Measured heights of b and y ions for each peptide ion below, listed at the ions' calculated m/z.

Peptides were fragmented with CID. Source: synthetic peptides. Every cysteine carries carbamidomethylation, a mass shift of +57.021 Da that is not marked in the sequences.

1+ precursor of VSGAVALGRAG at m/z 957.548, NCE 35
303.178/9 y3|315.166/51 b4|360.199/33 y4|414.235/37 b5
473.283/61 y5|485.272/104 b6|544.320/92 y6|598.356/119 b7
643.389/55 y7|655.377/38 b8|714.426/51 y8|771.447/148 y9
811.478/999 b9|858.479/41 y10|882.516/284 b10

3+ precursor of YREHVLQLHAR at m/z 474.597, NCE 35
175.119/70 y1|192.111/49 y3²⁺|225.111/16 b3²⁺|246.156/98 y2
248.653/63 y4²⁺|293.640/182 b4²⁺|312.682/60 y5²⁺|320.172/38 b2
343.174/553 b5²⁺|369.224/288 y6²⁺|383.215/473 y3|399.716/660 b6²⁺
418.759/251 y7²⁺|449.214/45 b3|463.746/517 b7²⁺|487.288/31 y8²⁺
496.299/632 y4|520.288/176 b8²⁺|551.809/29 y9²⁺|586.273/728 b4
588.817/68 b9²⁺|624.336/999 b10²⁺|624.358/999 y5|629.860/30 y10²⁺
685.342/457 b5|737.442/414 y6|798.426/140 b6|836.510/36 y7
926.484/37 b7|1039.568/32 b8

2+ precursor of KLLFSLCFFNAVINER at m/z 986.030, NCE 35
304.162/8 y2|355.270/52 b3|418.204/205 y3|502.339/94 b4
505.281/12 b8²⁺|531.289/282 y4|555.291/65 y9²⁺|589.371/137 b5
630.357/435 y5|635.306/172 y10²⁺|671.355/70 b11²⁺|701.394/240 y6
702.455/511 b6|735.364/21 y12²⁺|777.431/141 b13²⁺|808.898/218 y13²⁺
815.437/612 y7|834.453/45 b14²⁺|862.486/221 b7|865.440/127 y14²⁺
898.974/146 b15²⁺|921.982/700 y15²⁺|962.505/839 y8|1009.554/183 b8
1109.574/675 y9|1156.622/250 b9|1269.604/999 y10|1270.665/703 b10
1341.702/139 b11|1382.688/492 y11|1440.771/275 b12|1469.721/572 y12
1553.855/470 b13|1616.789/374 y13|1667.898/25 b14|1729.873/164 y14
1796.940/89 b15|1842.957/68 y15

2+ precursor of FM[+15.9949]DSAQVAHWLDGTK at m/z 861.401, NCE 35
248.160/8 y2|295.111/39 b2|305.182/333 y3|410.138/121 b3
420.209/128 y4|464.238/7 y8²⁺|497.170/51 b4|502.219/8 b9²⁺
533.293/256 y5|568.207/72 b5|577.801/22 y10²⁺|595.258/10 b10²⁺
613.320/54 y11²⁺|656.836/343 y12²⁺|696.266/128 b6|709.314/30 b12²⁺
714.349/420 y13²⁺|719.372/618 y6|737.825/38 b13²⁺|788.348/128 b14²⁺
795.334/160 b7|856.431/9 y7|866.371/14 b8|927.468/999 y8
1003.430/289 b9|1026.537/511 y9|1154.595/296 y10|1189.510/181 b10
1225.632/173 y11|1302.594/181 b11|1312.664/150 y12|1417.620/531 b12
1427.691/367 y13|1474.642/36 b13|1574.727/9 y14|1575.690/53 b14

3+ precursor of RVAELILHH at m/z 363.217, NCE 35
147.071/4 y2²⁺|156.077/207 y1|164.111/2 b3²⁺|203.614/97 y3²⁺
228.632/23 b4²⁺|256.177/21 b2|260.156/313 y4²⁺|285.174/62 b5²⁺
293.136/87 y2|316.698/198 y5²⁺|327.214/110 b3|341.716/100 b6²⁺
381.219/6 y6²⁺|398.258/18 b7²⁺|406.220/999 y3|416.737/6 y7²⁺
456.257/627 b4|466.272/10 y8²⁺|466.787/127 b8²⁺|519.304/385 y4
569.341/942 b5|632.388/41 y5|682.425/108 b6|761.430/1 y6
795.509/21 b7|832.468/1 y7

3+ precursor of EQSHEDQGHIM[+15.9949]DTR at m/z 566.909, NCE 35
175.119/10 y1|196.100/1 y3²⁺|258.108/23 b2|269.618/1 y4²⁺
276.167/999 y2|306.125/1 b5²⁺|326.160/13 y5²⁺|345.140/2 b3
363.638/2 b6²⁺|391.194/13 y3|394.690/16 y6²⁺|423.200/22 y7²⁺
427.667/1 b7²⁺|456.178/4 b8²⁺|487.230/212 y8²⁺|524.708/40 b9²⁺
538.229/56 y4|544.743/39 y9²⁺|581.250/23 b10²⁺|609.264/79 y10²⁺
611.242/11 b5|651.313/68 y5|654.767/15 b11²⁺|677.794/72 y11²⁺
712.281/925 b12²⁺|721.310/227 y12²⁺|726.269/75 b6|762.805/7 b13²⁺
785.339/1 y13²⁺|788.372/5 y6|845.393/4 y7|854.328/5 b7
911.349/7 b8|973.452/2 y8|1048.408/5 b9|1088.479/2 y9
1161.492/1 b10|1217.521/1 y10

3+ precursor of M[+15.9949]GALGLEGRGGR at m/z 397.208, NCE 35
145.085/2 y3²⁺|175.119/33 y1|205.064/227 b2|223.135/15 y4²⁺
232.140/7 y2|251.646/245 y5²⁺|276.101/231 b3|289.162/47 y3
316.167/82 y6²⁺|372.709/171 y7²⁺|389.185/192 b4|401.220/133 y8²⁺
445.263/23 y4|446.207/16 b5|451.232/9 b9²⁺|457.762/999 y9²⁺
479.742/37 b10²⁺|493.281/268 y10²⁺|502.284/97 y5|508.253/11 b11²⁺
521.791/369 y11²⁺|559.291/12 b6|631.327/2 y6|688.333/20 b7

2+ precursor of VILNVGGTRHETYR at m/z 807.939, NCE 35
326.244/74 b3|338.182/98 y2|439.230/854 y3|440.287/343 b4
510.254/59 y8²⁺|524.307/84 b10²⁺|538.765/81 y9²⁺|539.355/215 b5
568.273/208 y4|588.299/221 y10²⁺|588.828/221 b11²⁺|596.377/26 b6
639.352/125 b12²⁺|645.321/238 y11²⁺|653.398/42 b7|701.863/347 y12²⁺
705.331/977 y5|720.883/125 b13²⁺|754.446/159 b8|758.405/116 y13²⁺
861.433/48 y6|910.547/550 b9|962.480/20 y7|1019.502/104 y8
1047.606/274 b10|1076.523/137 y9|1175.592/24 y10|1176.648/999 b11
1277.696/111 b12|1289.635/42 y11|1402.719/23 y12|1440.759/409 b13
1515.803/3 y13

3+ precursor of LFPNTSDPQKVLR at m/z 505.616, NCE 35
175.119/1 y1|194.139/1 y3²⁺|261.160/116 b2|288.203/1 y2
322.216/1 y5²⁺|358.213/1 b3|370.742/42 y6²⁺|387.271/1 y3
428.256/4 y7²⁺|472.255/5 b4|515.366/9 y4|522.296/3 y9²⁺
564.788/1 b10²⁺|579.317/9 y10²⁺|614.322/1 b11²⁺|627.844/999 y11²⁺
643.425/4 y5|670.864/3 b12²⁺|701.378/7 y12²⁺|740.478/2 y6
775.362/7 b7|855.505/1 y7|942.537/1 y8

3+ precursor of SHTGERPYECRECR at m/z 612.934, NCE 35
175.119/8 y1|192.087/2 b4²⁺|225.098/250 b2|256.609/4 b5²⁺
310.650/8 y4²⁺|326.146/57 b3|335.150/484 y2|383.167/10 b4
383.186/10 b7²⁺|390.666/999 y5²⁺|455.187/12 y6²⁺|464.192/46 y3
512.210/68 b5|529.239/24 b9²⁺|536.719/3 y7²⁺|585.245/159 y8²⁺
609.254/5 b10²⁺|663.296/221 y9²⁺|668.311/51 b6|687.304/115 b11²⁺
727.817/36 y10²⁺|751.826/775 b12²⁺|756.328/142 y11²⁺|765.364/10 b7
780.324/30 y5|806.851/309 y12²⁺|831.841/66 b13²⁺|875.381/4 y13²⁺
928.427/7 b8|1057.470/389 b9|1072.430/1 y7|1217.500/2 b10

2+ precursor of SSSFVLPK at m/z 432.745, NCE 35
147.113/102 y1|175.071/272 b2|244.166/347 y2|262.103/15 b3
345.713/96 y6²⁺|357.250/237 y3|389.229/28 y7²⁺|409.172/33 b4
456.318/168 y4|508.240/102 b5|603.386/277 y5|621.324/186 b6
690.419/999 y6|718.377/22 b7|777.451/31 y7

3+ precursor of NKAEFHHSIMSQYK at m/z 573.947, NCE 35
222.116/9 b4²⁺|243.145/64 b2|263.137/12 y4²⁺|310.176/24 y2
314.182/58 b3|364.180/18 b6²⁺|385.199/8 y6²⁺|428.715/56 y7²⁺
432.709/146 b7²⁺|438.235/26 y3|443.225/64 b4|476.225/100 b8²⁺
497.245/262 y8²⁺|525.267/126 y4|532.767/59 b9²⁺|565.774/589 y9²⁺
590.293/34 b5|598.287/24 b10²⁺|639.308/155 y10²⁺|641.803/14 b11²⁺
656.307/94 y5|703.830/165 y11²⁺|727.352/172 b6|739.348/999 y12²⁺
769.391/104 y6|787.364/87 b13²⁺|803.396/34 y13²⁺|856.423/224 y7
864.411/15 b7|951.443/1 b8|993.482/30 y8|1064.527/4 b9
1130.541/1 y9

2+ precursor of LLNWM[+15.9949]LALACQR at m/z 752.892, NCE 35
227.175/13 b2|303.178/63 y2|341.218/71 b3|416.229/1 y7²⁺
463.208/661 y3|489.747/10 y8²⁺|527.298/46 b4|534.245/999 y4
582.786/51 y9²⁺|639.808/384 y10²⁺|647.329/637 y5|674.333/148 b5
696.350/57 y11²⁺|718.366/507 y6|787.417/129 b6|831.451/395 y7
858.454/266 b7|971.538/316 b8|978.486/343 y8|1042.575/273 b9
1164.565/203 y9|1202.606/47 b10|1278.608/88 y10|1330.665/50 b11
1391.692/2 y11